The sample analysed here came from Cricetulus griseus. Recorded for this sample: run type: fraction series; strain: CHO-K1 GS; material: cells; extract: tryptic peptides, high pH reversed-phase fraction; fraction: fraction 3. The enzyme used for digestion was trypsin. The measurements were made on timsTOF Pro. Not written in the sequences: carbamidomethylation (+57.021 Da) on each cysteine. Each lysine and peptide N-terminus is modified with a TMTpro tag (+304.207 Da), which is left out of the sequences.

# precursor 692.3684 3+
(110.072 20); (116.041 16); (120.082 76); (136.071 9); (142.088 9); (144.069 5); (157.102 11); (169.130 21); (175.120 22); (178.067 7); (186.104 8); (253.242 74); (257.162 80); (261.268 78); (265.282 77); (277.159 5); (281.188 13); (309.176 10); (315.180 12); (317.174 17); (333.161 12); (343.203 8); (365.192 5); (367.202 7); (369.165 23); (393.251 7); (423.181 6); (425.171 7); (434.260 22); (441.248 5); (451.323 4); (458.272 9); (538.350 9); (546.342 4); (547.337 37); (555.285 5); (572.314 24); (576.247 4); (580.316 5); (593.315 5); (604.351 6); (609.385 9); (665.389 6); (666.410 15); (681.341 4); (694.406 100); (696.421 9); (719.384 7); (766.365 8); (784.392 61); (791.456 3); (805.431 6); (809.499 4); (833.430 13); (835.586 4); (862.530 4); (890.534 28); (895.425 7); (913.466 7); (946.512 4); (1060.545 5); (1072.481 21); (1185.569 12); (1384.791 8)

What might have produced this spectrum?
ELFPVLCQPDNPSVR (prob. 0.99)

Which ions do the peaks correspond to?
694.406 b3, 257.162 y2-NH3, 120.082 immonium F, 784.392 y7, 547.337 b2, 890.534 b5, 572.314 y5, 434.260 b1, 175.120 y1, 1072.481 y9, 666.410 a3, 1185.569 y10, 458.272 y4, 343.203 y3-H2O, 895.425 y8-NH3, 441.248 y4-NH3, 555.285 y5-NH3, 862.530 a5, 791.456 b4

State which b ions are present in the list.
b1, b2, b3, b4 and b5.

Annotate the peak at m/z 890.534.
Assignment for m/z 890.534: b5, i.e. the first 5 residues (ELFPV), charge 1+.

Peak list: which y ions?
y1, y4, y5, y7, y9 and y10.

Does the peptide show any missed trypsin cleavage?
Count: 0.